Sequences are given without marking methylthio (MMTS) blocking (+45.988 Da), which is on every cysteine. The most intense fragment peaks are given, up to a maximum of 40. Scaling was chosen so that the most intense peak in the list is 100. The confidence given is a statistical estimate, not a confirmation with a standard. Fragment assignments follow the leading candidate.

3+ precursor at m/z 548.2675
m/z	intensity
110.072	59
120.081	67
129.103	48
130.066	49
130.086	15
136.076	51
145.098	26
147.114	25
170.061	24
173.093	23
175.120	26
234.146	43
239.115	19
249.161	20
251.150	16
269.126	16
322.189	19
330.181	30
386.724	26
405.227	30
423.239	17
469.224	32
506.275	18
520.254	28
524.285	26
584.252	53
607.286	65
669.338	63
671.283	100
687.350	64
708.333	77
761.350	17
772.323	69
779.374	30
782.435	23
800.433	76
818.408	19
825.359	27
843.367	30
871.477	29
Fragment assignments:
m/z 175.120: y1
m/z 322.189: y2
m/z 469.224: y3
m/z 584.252: y4
m/z 671.283: y5
m/z 843.367: y7
m/z 173.093: b2
m/z 423.239: b4
m/z 524.285: b5
m/z 687.350: b6
m/z 800.433: b7
m/z 871.477: b8
m/z 520.254: y4-CH4SO
m/z 607.286: y5-CH4SO
m/z 708.333: y6-CH4SO
m/z 779.374: y7-CH4SO
m/z 825.359: y7-H2O
m/z 405.227: b4-H2O
m/z 506.275: b5-H2O
m/z 669.338: b6-H2O
m/z 145.098: a2
m/z 239.115: internal HT
m/z 251.150: internal IH
m/z 110.072: immonium H
m/z 120.081: immonium F
m/z 136.076: immonium Y
Candidate: ATIHTYLATSDM(ox)FR, 0.99
Modifications: oxidation on M12
Elemental formula: C72H111N19O23S
Theoretical neutral mass: 1641.7821 Da
Matched intensity: 72%
Cleavages seen: 11 of 13
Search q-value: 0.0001
Observed mass: 1641.781 Da
Order not shown by the fragments: A1-T2, I3-H4

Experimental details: Derived from Saccharomyces cerevisiae. Conditions of this sample: material: mitochondria; method: Orbitrap Exploris 480, DDA positive mode. Peptides were generated by digestion with trypsin.